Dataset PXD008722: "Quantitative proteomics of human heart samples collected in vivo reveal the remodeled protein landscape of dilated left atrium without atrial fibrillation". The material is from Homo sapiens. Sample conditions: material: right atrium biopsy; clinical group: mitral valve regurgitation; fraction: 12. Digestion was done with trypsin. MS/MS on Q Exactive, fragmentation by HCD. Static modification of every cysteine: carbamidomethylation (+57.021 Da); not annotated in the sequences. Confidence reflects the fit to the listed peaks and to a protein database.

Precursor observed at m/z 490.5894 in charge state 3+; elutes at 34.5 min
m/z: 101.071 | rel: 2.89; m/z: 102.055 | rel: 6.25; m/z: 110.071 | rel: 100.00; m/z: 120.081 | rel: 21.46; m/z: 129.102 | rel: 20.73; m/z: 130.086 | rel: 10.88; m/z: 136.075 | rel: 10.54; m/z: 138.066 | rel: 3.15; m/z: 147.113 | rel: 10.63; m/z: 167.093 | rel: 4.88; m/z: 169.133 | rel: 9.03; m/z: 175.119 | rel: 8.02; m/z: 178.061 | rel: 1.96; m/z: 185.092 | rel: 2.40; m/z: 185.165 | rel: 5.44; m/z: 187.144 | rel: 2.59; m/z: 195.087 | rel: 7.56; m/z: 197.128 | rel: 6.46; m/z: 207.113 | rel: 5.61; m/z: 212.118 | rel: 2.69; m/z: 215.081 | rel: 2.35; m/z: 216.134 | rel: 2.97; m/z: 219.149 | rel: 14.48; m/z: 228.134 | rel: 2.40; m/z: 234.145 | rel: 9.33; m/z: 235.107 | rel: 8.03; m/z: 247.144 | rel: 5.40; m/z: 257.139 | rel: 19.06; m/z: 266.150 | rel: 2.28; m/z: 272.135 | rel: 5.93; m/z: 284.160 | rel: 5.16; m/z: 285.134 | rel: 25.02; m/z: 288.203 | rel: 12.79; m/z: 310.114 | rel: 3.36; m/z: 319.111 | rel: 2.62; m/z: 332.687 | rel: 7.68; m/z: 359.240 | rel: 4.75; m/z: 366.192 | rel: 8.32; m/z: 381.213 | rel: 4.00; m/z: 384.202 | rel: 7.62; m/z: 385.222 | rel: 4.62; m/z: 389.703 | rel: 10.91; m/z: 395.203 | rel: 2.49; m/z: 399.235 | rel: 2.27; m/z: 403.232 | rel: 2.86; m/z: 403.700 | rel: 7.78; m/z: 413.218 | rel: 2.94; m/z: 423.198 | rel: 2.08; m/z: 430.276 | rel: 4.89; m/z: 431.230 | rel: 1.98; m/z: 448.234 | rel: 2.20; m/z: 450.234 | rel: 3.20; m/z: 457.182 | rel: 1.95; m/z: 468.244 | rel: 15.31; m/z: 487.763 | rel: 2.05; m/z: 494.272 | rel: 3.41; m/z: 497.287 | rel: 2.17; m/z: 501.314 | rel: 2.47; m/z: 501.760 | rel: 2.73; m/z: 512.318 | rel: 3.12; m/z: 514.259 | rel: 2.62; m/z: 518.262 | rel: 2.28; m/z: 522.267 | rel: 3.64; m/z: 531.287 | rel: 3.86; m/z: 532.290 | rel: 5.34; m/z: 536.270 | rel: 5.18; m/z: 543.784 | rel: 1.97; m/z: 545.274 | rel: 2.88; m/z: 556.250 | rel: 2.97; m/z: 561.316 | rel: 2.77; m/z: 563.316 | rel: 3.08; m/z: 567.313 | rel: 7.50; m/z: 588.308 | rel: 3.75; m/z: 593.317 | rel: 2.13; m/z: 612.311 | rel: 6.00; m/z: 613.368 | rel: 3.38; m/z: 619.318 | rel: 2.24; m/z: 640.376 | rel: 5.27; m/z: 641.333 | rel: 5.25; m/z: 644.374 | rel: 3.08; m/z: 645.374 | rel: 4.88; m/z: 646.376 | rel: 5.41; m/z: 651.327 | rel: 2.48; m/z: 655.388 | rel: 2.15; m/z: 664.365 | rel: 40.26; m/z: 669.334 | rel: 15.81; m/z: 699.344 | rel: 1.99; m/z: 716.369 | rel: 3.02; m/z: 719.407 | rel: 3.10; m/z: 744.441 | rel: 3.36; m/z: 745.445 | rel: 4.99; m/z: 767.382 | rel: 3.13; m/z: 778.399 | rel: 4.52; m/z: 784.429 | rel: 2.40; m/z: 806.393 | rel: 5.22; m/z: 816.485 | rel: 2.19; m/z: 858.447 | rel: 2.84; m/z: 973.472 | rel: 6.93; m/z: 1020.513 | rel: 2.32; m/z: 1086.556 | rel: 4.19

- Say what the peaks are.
  147.11 (y1 +K) | 234.15 (y2 +S) | 381.21 (y3 +F) | 468.24 (y4 +S) | 567.31 (y5 +V) | 284.16 (y5^2+) | 664.37 (y6 +P) | 332.69 (y6^2+) | 858.45 (y8 +GH) | 973.47 (y9 +D) | 1086.56 (y10 +I) | 543.78 (y10^2+) | 593.32 (y11^2+ +V) | 285.13 (b2 +HF) | 384.20 (b3 +V) | 497.29 (b4 +I) | 612.31 (b5 +D) | 669.33 (b6 +G) | 806.39 (b7 +H) | 403.70 (b7^2+) | 501.76 (b9^2+ +PV) | 545.27 (b10^2+ +S) | 129.10 (y1-H2O) | 130.09 (y1-NH3) | 216.13 (y2-H2O) | 450.23 (y4-H2O) | 366.19 (b3-H2O) | 651.33 (b6-H2O) | 536.27 (b10-H2O^2+) | 257.14 (a2) | 778.40 (a7) | 167.09 (internal GH-CO) | 169.13 (internal PV-CO) | 195.09 (internal GH) | 197.13 (internal PV) | 207.11 (internal SF-CO) | 219.15 (internal FV-CO) | 235.11 (internal SF) | 247.14 (internal FV) | 310.11 (internal DGH) | 423.20 (internal IDGH) | 431.23 (internal PVSF) | 518.26 (internal PVSFS) | 110.07 (imm H) | 120.08 (imm F)

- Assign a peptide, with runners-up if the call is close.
  HFVIDGHPVSFSK
Assignment confidence: 0.99
Also possible: none close

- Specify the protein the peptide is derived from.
  Laminin subunit alpha-4 (LAMA4, Q16363), residues 1795 to 1807.

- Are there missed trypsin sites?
  Missed sites: 0.